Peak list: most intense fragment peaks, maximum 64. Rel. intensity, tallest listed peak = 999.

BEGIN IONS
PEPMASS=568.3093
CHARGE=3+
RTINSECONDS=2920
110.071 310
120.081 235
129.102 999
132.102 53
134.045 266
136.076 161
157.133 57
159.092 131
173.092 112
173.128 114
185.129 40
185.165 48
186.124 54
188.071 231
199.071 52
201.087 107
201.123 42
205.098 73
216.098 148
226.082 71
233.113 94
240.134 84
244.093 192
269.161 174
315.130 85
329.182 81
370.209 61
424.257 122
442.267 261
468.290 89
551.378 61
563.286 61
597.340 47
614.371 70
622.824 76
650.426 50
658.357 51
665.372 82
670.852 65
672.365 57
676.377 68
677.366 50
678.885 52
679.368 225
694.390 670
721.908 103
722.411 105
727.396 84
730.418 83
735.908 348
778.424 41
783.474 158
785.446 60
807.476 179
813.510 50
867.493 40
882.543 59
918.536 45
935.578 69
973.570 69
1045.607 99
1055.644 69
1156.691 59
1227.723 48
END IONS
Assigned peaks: 134.045 y1 +D, 233.113 y2 +V, 783.474 y7, 882.543 y8 +V, 1045.607 y9 +Y, 730.418 y14^2+, 244.093 b2 +NE, 315.130 b3 +A, 622.824 b12^2+, 679.368 b13^2+ +I, 735.908 b14^2+ +L, 785.446 b15^2+ +V, 721.908 y14-17^2+, 226.082 b2-18, 670.852 b13-17^2+, 727.396 b14-17^2+, 216.098 a2, 136.076 immonium Y, 722.411 y14-17^2+ iso1
Rank 1: NEATGGKYVPRAILVD - 99%
Modifications: none
Formula: C75H123N21O24
Calculated monoisotopic mass: 1701.9050 Da
Protein's organism: Homo sapiens
Precursor neutral mass: 1701.906 Da
Residues the ladder does not order: N1-E2, T4-K7, P10-A12
Likely interfering peptide: AEKLPNLTHL/2 at m/z 568.33, with 132.102 y1, 201.087 b2, 269.161 y2, 329.182 b3, 370.209 y3, 442.267 b4, 597.340 y5, 694.390 y6, 807.476 y7, 867.493 b8

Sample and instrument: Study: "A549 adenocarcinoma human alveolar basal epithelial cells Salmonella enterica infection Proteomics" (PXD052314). The study covers Escherichia coli and Homo sapiens. Recorded for this sample: strain: A549; material: cells. Protease digestion: not performed. Note that the data were acquired on Orbitrap Exploris 480 with HCD fragmentation.